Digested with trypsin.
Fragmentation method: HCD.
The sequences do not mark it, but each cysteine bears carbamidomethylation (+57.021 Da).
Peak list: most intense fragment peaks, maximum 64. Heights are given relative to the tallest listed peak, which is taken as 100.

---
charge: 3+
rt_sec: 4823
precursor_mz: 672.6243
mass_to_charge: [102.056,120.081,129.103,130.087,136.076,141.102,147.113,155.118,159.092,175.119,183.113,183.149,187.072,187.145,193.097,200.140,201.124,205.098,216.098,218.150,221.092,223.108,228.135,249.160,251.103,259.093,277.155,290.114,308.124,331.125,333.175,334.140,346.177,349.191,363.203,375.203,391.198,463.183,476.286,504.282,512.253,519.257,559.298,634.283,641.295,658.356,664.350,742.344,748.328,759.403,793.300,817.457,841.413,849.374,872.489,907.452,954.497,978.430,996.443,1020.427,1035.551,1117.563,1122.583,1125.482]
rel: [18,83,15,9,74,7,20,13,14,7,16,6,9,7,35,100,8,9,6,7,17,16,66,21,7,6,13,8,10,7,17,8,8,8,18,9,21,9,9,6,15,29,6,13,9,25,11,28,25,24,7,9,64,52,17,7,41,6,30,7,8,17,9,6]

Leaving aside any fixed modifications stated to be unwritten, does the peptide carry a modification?
No, none.

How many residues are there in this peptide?
Residue count: 17.

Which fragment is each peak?
mz,ion
200.14,a2
120.08,immonium F
228.14,b2
849.37,y7
996.44,y8
519.26,y4
748.33,y6
147.11,y1
102.06,immonium E
333.18,y3
129.10,y1-H2O
159.09,immonium W
634.28,y5
187.07,internal GE
130.09,y1-NH3
205.10,internal FG
375.20,b3
463.18,internal FGEE
334.14,internal FGE
331.13,internal ESN
1020.43,b9
1125.48,y9
978.43,y8-H2O
259.09,internal EE
216.10,internal TN

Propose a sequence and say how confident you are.
NIFGEESNEFTNDWGEK
ID confidence: high, 99%

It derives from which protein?
Inositol polyphosphate 1-phosphatase (INPP1, P49441), residues 75 to 91.